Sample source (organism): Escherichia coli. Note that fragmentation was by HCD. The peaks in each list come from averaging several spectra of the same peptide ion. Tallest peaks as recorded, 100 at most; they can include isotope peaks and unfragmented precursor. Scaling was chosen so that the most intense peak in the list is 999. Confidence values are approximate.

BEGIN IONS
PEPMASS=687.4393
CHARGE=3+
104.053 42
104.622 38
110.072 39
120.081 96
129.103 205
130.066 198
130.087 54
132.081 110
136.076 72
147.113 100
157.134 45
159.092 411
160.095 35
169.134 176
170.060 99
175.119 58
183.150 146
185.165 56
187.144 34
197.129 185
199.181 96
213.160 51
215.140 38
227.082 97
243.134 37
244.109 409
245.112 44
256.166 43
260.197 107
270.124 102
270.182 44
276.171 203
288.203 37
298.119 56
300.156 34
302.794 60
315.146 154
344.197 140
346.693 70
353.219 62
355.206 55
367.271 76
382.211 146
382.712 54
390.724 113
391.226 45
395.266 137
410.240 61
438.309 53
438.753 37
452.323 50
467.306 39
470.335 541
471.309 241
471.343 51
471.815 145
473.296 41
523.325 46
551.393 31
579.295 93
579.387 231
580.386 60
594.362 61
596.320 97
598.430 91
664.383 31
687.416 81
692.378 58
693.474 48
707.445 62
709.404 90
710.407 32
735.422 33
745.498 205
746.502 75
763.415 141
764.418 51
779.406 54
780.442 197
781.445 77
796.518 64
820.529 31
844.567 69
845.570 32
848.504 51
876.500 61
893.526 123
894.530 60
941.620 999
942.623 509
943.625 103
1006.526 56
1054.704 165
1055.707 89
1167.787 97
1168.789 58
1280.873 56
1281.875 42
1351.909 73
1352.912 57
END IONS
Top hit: WGAPLAIALLIPVFKPILK, 0.99
PTMs: none
Backbone bonds with an ion: 15 of 18
Order not shown by the fragments: W1-G2, P4-A6
Fragment ions: [(941.620, "y8"), (470.335, "y4"), (942.623, "y8 isotope"), (159.092, "immonium W"), (244.109, "b2"), (471.309, "y8(2+)"), (579.387, "internal PLAIAL"), (129.103, "y1-H2O"), (745.498, "y6"), (276.171, "internal FK"), (780.442, "b8"), (197.129, "internal PV"), (169.134, "internal PV-CO"), (1054.704, "y9"), (315.146, "b3"), (471.815, "y8(2+) isotope"), (344.197, "internal PVF"), (395.266, "internal PLAI"), (893.526, "b9"), (260.197, "y2"), (943.625, "y8 2nd isotope"), (147.113, "y1"), (596.320, "b6"), (1167.787, "y10"), (120.081, "immonium F"), (598.430, "y5"), (709.404, "b7"), (1055.707, "y9 isotope"), (781.445, "b8 isotope"), (746.502, "y6 isotope"), (1351.909, "y12"), (844.567, "y7"), (353.219, "internal APLA"), (580.386, "internal PLAIAL isotope"), (894.530, "b9 isotope"), (1168.789, "y10 isotope"), (1352.912, "y12 isotope"), (1280.873, "y11"), (130.087, "y1-NH3"), (471.343, "y4 isotope"), (452.323, "y4-H2O"), (245.112, "b2 isotope"), (256.166, "internal AIA"), (1281.875, "y11 isotope"), (160.095, "immonium W isotope"), (187.144, "y3(2+)"), (845.570, "y7 isotope"), (710.407, "b7 isotope")]